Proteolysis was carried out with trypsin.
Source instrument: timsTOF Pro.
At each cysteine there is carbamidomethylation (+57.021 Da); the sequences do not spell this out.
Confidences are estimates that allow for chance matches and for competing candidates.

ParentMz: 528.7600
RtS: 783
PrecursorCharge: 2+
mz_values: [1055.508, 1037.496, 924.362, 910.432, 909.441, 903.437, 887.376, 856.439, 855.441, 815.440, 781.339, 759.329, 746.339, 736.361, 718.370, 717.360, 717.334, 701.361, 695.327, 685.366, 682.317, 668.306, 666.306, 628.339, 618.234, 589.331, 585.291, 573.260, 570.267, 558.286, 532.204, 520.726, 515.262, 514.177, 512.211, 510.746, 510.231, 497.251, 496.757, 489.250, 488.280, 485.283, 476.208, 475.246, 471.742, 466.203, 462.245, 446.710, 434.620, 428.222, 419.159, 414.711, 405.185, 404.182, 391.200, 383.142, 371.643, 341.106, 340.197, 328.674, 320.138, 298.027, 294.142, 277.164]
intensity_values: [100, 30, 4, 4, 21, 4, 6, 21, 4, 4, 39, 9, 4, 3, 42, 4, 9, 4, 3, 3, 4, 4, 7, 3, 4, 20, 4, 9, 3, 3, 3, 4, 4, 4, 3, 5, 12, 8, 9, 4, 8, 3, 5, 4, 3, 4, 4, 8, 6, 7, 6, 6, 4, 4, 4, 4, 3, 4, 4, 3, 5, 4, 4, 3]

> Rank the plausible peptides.
FKDGVM(+15.99)SEK (90%)

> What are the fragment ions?
b3	391.200
y8-NH3²⁺	446.710
p-CH4SO²⁺	496.757
y4	510.231
y6	666.306
b7-CH4SO	717.360
y7	781.339
y8	909.441

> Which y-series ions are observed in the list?
y4, y6, y7 and y8.